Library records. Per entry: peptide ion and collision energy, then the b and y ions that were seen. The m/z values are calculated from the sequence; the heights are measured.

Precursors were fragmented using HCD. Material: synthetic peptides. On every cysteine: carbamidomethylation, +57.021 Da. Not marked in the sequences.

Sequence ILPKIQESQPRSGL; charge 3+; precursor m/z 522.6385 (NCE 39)
132.102	15 y1+
189.123	2 y2+
227.175	27 b2+
265.158	5 y5++
276.155	2 y3+
432.257	7 y4+
452.323	2 b4+
529.309	100 y5+
621.844	19 y11++
657.368	13 y6+
670.370	25 y12++
744.400	41 y7+
873.442	31 y8+
1001.501	60 y9+
1114.585	67 y10+
1242.680	8 y11+

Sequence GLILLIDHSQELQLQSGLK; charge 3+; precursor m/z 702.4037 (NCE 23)
147.113	4 y1+
171.113	10 b2+
284.197	45 b3+
317.218	3 y3+
387.229	4 y7++
397.281	29 b4+
404.250	8 y4+
443.771	8 y8++
510.365	17 b5+
532.309	14 y5+
545.816	6 b10++
610.338	24 b11++
615.838	2 y11++
623.449	5 b6+
645.393	30 y6+
666.880	10 b12++
684.367	7 y12++
730.909	11 b13++
741.881	20 y13++
773.452	31 y7+
787.451	6 b14++
798.423	61 y14++
851.480	2 b15++
854.965	94 y15++
886.536	13 y8+
894.996	3 b16++
911.507	100 y16++
962.567	2 b9+
968.049	34 y17++
1015.578	9 y9+
1090.625	6 b10+
1219.668	17 b11+
1332.752	5 b12+

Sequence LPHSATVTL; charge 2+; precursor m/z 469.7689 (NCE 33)
132.102	81 y1+
211.144	13 b2+
233.150	100 y2+
348.203	15 b3+
404.222	6 b8++
435.235	8 b4+
506.272	11 b5+
607.320	34 b6+
706.388	27 b7+
807.436	11 b8+

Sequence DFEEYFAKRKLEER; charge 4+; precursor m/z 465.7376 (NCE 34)
175.119	19 y1+
263.103	17 b2+
304.162	31 y2+
343.877	4 y8+++
392.900	23 y9+++
415.746	13 y6++
433.204	8 y3+
447.254	48 y10+++
479.793	33 y7++
490.268	23 y11+++
515.312	100 y8++
533.283	31 y12+++
546.288	6 y4+
582.305	4 y13+++
588.846	88 y9++
670.378	69 y10++
674.383	4 y5+
734.899	19 y11++
799.420	4 y12++

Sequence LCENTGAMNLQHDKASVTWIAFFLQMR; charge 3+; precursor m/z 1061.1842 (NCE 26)
175.119	25 y1+
274.122	50 b2+
434.218	19 y3+
547.302	19 y4+
694.370	31 y5+
806.864	12 b14++
841.439	44 y6+
912.476	100 y7+
935.433	19 b17++
975.506	19 y16++
985.957	31 b18++
1025.560	50 y8+
1039.536	25 y17++
1078.996	19 b19++
1096.078	12 y18++
1135.538	25 b20++
1153.099	19 y19++
1211.639	56 y9+
1218.619	38 y20++
1244.591	12 b22++
1282.649	56 y22++
1312.687	75 y10+
1333.172	31 y23++
1369.599	12 b12+
1390.194	38 y24++
1411.755	12 y11+
1454.715	69 y25++
1498.787	25 y12+

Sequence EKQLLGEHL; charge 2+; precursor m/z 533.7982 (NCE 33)
132.102	9 y1+
258.145	16 b2+
269.161	100 y2+
386.203	35 b3+
455.225	93 y4+
468.251	11 b8++
469.277	16 y8++
499.287	8 b4+
568.309	88 y5+
612.372	4 b5+
669.393	3 b6+
681.393	81 y6+
798.436	4 b7+
809.452	44 y7+
935.495	6 b8+

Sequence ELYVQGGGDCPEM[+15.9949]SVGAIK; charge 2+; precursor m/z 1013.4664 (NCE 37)
147.113	14 y1+
243.134	100 b2+
260.197	13 y2+
331.234	5 y3+
388.255	41 y4+
406.197	43 b3+
474.247	3 y9++
487.324	13 y5+
505.266	3 b4+
554.262	2 y10++
574.356	22 y6+
721.391	7 y7+
761.337	1 y15++
850.434	2 y8+
947.487	22 y9+
1107.517	9 y10+
1279.566	3 y12+
1336.587	3 y13+
1393.609	12 y14+
1521.667	2 y15+